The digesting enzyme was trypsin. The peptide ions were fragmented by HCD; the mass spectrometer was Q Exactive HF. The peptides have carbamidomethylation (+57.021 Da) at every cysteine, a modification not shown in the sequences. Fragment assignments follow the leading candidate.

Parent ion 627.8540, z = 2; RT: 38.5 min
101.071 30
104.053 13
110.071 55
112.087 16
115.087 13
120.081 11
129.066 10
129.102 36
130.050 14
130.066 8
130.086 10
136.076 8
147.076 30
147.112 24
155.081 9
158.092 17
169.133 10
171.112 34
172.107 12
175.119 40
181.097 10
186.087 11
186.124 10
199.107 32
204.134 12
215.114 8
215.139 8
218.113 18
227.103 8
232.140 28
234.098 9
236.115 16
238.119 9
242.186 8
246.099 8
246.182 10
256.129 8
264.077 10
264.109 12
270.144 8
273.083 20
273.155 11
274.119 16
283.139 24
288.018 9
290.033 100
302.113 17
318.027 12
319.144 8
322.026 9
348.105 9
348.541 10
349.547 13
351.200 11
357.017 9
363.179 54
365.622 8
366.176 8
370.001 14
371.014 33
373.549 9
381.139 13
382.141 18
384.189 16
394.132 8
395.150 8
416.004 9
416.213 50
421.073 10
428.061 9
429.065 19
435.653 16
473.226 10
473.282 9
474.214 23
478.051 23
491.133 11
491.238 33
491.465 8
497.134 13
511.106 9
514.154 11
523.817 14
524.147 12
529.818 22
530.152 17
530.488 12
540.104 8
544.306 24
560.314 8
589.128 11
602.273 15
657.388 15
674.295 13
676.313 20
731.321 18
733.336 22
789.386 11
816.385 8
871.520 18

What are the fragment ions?
416.213 = y4, 171.112 = a2, 199.107 = b2, 101.071 = imm Q, 147.076 = y1, 544.306 = y5, 871.520 = y8, 218.113 = y2, 384.189 = b4, 657.388 = y6, 130.050 = y1-NH3, 181.097 = b2-H2O, 129.066 = y1-H2O, 238.119 = b3-H2O, 256.129 = b3, 366.176 = b4-H2O

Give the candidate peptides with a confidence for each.
TPGQTLLKPTAQ 99%

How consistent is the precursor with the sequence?
From the calculated m/z, 627.8563, an error of -3.6 ppm follows.

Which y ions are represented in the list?
y1, y2, y4, y5, y6 and y8.

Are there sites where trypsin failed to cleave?
No site was missed.